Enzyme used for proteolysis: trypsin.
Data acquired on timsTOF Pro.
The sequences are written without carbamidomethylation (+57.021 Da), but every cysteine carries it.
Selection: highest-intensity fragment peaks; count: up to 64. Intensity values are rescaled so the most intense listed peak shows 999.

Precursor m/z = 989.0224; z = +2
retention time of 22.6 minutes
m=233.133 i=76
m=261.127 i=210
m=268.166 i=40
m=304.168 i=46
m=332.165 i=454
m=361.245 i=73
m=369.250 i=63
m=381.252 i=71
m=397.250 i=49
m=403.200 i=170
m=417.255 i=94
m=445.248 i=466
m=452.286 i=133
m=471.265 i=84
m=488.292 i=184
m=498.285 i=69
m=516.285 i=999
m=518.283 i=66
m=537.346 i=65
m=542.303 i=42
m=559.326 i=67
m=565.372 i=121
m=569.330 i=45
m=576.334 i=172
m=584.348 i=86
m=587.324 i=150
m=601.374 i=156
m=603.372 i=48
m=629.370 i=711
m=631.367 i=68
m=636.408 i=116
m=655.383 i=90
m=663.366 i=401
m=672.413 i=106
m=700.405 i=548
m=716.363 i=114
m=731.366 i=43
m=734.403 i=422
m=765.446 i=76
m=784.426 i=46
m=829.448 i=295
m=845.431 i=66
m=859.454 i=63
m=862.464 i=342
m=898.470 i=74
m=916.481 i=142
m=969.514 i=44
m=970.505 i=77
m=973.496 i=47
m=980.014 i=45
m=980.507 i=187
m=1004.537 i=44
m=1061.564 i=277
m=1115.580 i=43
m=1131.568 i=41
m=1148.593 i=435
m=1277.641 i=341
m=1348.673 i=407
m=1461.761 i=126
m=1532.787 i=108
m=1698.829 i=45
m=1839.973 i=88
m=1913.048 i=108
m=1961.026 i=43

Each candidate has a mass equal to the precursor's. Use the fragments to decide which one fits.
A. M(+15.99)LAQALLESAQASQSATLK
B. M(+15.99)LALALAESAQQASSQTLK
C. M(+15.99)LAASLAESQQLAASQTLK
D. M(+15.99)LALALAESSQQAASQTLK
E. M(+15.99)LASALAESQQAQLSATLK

Answer: B

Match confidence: confident
Fragment annotation:
233.133	a2
261.127	b2
268.166	b3-CH4SO
304.168	a3
332.165	b3
361.245	y3
369.250	int LALA
381.252	b4-CH4SO
417.255	a4
445.248	b4
452.286	b5-CH4SO
488.292	a5
516.285	b5
565.372	b6-CH4SO
576.334	y5
601.374	a6
629.370	b6
636.408	b7-CH4SO
663.366	y6
672.413	a7
700.405	b7
734.403	y7
765.446	b8-CH4SO
829.448	b8
845.431	y8-NH3
862.464	y8
898.470	b9-H2O
916.481	b9
969.514	b10-H2O
973.496	y9-NH3
980.014	prec-H2O++
980.507	prec-NH3++
1061.564	y10
1115.580	b11
1131.568	y11-NH3
1148.593	y11
1277.641	y12
1348.673	y13
1461.761	y14
1532.787	y15